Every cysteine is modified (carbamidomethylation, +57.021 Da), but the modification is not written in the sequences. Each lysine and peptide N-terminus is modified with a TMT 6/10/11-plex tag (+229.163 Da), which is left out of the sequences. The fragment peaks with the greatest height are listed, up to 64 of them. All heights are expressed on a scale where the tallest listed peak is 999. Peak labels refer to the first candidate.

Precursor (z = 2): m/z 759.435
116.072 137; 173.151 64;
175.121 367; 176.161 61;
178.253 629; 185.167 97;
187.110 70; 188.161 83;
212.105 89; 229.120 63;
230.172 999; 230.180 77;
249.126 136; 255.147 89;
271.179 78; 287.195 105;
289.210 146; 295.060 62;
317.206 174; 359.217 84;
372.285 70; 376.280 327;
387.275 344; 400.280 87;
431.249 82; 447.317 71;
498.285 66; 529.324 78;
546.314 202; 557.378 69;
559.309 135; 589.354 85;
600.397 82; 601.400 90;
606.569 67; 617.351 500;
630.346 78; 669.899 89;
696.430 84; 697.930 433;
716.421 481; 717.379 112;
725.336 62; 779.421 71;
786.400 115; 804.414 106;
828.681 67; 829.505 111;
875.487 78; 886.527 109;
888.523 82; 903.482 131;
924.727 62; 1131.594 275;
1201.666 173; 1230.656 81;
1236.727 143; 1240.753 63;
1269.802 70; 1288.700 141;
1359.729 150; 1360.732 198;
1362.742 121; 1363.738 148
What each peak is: 175.121 [y1], 387.275 [y3], 888.523 [y8], 1201.666 [y11], 317.206 [b1], 431.249 [b2], 559.309 [b3], 630.346 [b4], 717.379 [b5], 804.414 [b6], 903.482 [b7], 1131.594 [b9], 1230.656 [b10], 271.179 [y2-NH3], 786.400 [b6-H2O], 289.210 [a1], 875.487 [a7], 230.172 [tag ion]
Candidate: SNQASSVLDVLR
Confidence: confident
Formula: C61[13C]4H113N18[15N]O22
Matched intensity: 36%
Bonds covered: 10 of 11
Observed mass: 1516.855 Da
Stretches of unproven order: L8-D9

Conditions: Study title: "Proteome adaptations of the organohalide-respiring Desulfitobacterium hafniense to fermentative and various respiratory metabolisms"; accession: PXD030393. Sample species: Desulfitobacterium hafniense DCB-2. Recorded for this sample: strain: DCB-2; material: cells; extract: OFF-Gel peptide fraction; fraction: 06. The digesting enzyme was trypsin. Mass spectrometer Orbitrap Fusion Lumos, fragmentation HCD.